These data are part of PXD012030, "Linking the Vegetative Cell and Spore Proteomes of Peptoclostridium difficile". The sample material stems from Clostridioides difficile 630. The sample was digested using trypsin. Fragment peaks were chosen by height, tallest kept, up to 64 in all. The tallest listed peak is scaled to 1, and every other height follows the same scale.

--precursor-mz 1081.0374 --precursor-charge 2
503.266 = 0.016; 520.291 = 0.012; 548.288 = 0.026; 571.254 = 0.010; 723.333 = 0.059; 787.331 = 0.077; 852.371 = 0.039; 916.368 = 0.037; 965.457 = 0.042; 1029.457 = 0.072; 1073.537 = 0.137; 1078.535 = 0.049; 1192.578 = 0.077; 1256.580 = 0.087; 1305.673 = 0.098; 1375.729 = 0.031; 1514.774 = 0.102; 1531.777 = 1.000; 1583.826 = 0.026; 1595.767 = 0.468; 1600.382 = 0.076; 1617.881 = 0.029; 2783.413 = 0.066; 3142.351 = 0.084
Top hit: FGTIFPELNLLESEM(ox)YNK (confidence 90%)
Modified residues: oxidation on M15
Mass error: +7.1 ppm
Backbone bonds with an ion: 6 of 17
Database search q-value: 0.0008
Measured neutral mass: 2160.060 Da
Annotated peaks: 571.254 y4 | 787.331 y6 | 916.368 y7 | 1029.457 y8 | 1256.580 y10 | 1595.767 y13 | 723.333 y6-CH4SO | 852.371 y7-CH4SO | 965.457 y8-CH4SO | 1078.535 y9-CH4SO | 1192.578 y10-CH4SO | 1305.673 y11-CH4SO | 548.288 b5-H2O